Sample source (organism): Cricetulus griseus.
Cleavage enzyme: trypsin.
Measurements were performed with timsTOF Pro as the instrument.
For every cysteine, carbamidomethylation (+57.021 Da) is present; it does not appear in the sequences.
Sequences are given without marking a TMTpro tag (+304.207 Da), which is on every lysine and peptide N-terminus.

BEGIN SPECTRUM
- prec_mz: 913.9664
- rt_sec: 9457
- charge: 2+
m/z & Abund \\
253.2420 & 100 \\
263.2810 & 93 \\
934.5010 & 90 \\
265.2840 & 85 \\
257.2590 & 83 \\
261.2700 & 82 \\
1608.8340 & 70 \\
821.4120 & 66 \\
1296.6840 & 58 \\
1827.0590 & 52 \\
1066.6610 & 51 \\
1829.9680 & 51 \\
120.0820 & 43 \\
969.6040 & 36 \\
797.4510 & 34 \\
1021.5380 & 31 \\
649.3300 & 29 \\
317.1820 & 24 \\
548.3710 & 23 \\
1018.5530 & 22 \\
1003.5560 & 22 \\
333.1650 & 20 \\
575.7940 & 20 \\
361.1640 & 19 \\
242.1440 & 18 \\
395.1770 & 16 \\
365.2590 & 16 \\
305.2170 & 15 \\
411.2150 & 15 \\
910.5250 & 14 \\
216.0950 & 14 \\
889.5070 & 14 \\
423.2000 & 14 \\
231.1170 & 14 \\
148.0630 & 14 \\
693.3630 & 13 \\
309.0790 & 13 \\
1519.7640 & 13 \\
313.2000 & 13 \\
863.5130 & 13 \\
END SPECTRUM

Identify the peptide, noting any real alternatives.
QMEQISQFLQAAE 99%

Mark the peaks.
148.0630 y1, 693.3630 b3, 821.4120 b4, 934.5010 b5, 1021.5380 b6, 1608.8340 b11, 1519.7640 b10-H2O, 120.0820 immonium F, 305.2170 cleaved tag